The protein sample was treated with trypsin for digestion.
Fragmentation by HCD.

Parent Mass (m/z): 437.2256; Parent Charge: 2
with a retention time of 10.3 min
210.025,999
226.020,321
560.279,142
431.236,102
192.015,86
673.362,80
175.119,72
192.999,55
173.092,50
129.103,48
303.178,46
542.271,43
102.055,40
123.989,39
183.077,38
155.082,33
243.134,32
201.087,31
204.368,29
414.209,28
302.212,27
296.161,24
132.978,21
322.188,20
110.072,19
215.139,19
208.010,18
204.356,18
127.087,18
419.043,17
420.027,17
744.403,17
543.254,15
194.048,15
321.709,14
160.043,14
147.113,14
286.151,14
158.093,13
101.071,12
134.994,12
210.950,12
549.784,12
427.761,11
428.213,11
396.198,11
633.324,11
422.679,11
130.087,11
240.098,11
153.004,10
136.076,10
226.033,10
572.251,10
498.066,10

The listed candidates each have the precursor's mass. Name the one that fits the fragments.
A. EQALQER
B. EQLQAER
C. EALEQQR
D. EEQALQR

C. Count of matched b and y ions: 2 for A, 2 for B, 7 for C and 3 for D.

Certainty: confident, 99%
Assignments:
imm Q	101.071
a1	102.055
y1-NH3	158.093
a2	173.092
y1	175.119
b2-H2O	183.077
b2	201.087
y2-NH3	286.151
b3-H2O	296.161
y2	303.178
y3-NH3	414.209
y3	431.236
y4-H2O	542.271
y4-NH3	543.254
y4	560.279
y5	673.362
y6	744.403